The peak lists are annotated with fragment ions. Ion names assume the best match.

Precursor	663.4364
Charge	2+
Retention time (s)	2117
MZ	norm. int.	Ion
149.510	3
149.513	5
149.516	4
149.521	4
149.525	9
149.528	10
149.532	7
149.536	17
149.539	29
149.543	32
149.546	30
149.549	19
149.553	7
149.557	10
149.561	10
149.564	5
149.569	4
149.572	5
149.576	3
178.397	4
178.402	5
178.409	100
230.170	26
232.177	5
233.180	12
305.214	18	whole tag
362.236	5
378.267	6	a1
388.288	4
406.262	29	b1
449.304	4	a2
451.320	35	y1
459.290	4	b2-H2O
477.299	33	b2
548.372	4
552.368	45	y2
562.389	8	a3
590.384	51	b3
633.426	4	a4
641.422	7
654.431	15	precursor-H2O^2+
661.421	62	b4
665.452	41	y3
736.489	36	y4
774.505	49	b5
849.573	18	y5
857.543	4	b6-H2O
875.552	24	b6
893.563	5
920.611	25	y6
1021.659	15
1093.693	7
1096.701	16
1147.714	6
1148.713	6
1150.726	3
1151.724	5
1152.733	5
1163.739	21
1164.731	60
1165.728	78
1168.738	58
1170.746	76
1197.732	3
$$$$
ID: [TMTpro]-TALALTK[TMTpro], high
Modifications: a TMTpro tag on the N-terminus and a TMTpro tag on K7; Matched intensity: 40%; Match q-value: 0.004; Cleavage: one end was not made by the enzyme

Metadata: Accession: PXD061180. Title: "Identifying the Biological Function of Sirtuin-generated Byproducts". The sample derives from Homo sapiens. Sample details: strain: HCT116; material: cell lysate; extract: soluble fraction after 48-58 °C heat gradient; multiplexed treatments: water control, O-acetyl-ADP-ribose, ADP-ribose, nicotinamide, NAD, AMP (1 mM each). Protease: trypsin. Precursors were fragmented using HCD; instrument: Orbitrap Fusion Lumos.